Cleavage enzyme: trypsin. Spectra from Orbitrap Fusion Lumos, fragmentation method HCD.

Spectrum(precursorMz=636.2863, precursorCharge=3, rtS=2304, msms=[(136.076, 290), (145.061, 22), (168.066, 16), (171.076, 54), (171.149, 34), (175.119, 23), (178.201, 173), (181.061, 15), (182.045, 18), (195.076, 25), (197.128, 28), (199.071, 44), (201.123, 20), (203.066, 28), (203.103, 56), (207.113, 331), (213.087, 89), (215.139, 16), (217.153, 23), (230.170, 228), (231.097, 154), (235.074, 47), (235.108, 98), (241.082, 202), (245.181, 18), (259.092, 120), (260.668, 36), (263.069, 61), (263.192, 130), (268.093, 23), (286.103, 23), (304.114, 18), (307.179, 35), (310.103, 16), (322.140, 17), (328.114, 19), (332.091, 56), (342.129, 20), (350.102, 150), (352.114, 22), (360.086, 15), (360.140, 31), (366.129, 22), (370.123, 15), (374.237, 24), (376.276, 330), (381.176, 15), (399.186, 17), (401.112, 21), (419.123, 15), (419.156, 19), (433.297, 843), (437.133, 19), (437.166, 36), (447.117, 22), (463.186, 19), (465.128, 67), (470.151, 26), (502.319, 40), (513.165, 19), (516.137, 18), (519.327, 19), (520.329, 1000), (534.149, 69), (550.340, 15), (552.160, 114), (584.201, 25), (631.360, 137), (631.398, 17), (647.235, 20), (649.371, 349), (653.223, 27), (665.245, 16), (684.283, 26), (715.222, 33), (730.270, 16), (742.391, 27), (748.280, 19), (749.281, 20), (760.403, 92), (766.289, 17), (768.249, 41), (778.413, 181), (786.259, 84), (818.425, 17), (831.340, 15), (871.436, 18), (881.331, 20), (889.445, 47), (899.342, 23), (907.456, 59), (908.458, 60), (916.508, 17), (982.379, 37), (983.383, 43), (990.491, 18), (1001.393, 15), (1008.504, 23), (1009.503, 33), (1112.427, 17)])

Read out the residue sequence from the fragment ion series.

At charge 3+, a precursor m/z of 636.2863 gives a neutral mass of 1905.837 Da.

y ions: C-terminus first, starting mass water plus a proton (19.018):
y1 376.276: +357.258 = K(+229.16)
y2 433.297: +57.021 = G
y3 520.329: +87.032 = S
y4 649.371: +129.042 = E
y5 778.413: +129.042 = E
y6 907.456: +129.043 = E
y7 1008.504: +101.048 = T
The whole peptide (MH+) lies 898.34 above the last y ion, matching a gap (residues unknown)

In the b series, reading runs from the N-terminus and begins at a proton (1.007):
b2 235.108: +234.101 = a gap, perhaps A + Y, or F + S, or H + P
b3 322.140: +87.032 = S
b4 437.166: +115.026 = D
b5 584.201: +147.035 = M(+15.99)
b7 786.259: +202.058 = a gap, perhaps A + M, or D + S
b8 899.342: +113.083 = L/I

Reading, N- to C-terminus: <234.101>SDM[Oxidation]<202.058>LTEEESGK[TMT6plex] (unresolved stretches are given as masses). Any L could be I.

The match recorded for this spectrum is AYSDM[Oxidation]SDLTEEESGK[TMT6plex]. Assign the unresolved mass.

Gap 234.101 -> AY (234.100)
Gap 202.058 -> SD (202.059)
Whole peptide: calculated 1905.835 Da, measured 1905.837.

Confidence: almost certain, 99%
Peaks accounted for: 136.076: imm. Y; 145.061: SG internal; 197.128: LT-H2O internal; 203.066: SD internal; 203.103: TE-CO internal; 207.113: a2; 213.087: TE-H2O internal; 215.139: LT internal; 217.153: y2++; 230.170: whole tag; 231.097: TE internal; 235.074: M[Oxidation]S internal; 235.108: b2; 241.082: EE-H2O internal; 259.092: EE internal; 260.668: y3++; 263.069: DM[Oxidation] internal; 322.140: b3; 332.091: SDM[Oxidation]-H2O internal; 342.129: TEE-H2O internal; 350.102: SDM[Oxidation] internal; 360.140: TEE internal; 366.129: YSD internal; 376.276: y1; 419.156: b4-H2O; 433.297: y2; 437.133: SDM[Oxidation]S internal; 437.166: b4; 463.186: M[Oxidation]SDL internal; 465.128: DM[Oxidation]SD internal; 502.319: y3-H2O; 513.165: YSDM[Oxidation] internal; 520.329: y3; 584.201: b5; 631.360: y4-H2O; 649.371: y4; 653.223: b6-H2O; 760.403: y5-H2O; 768.249: b7-H2O; 778.413: y5; 786.259: b7; 881.331: b8-H2O; 889.445: y6-H2O; 899.342: b8; 907.456: y6; 908.458: y6 M+1; 982.379: b9-H2O; 983.383: b9-H2O M+1; 990.491: y7-H2O; 1008.504: y7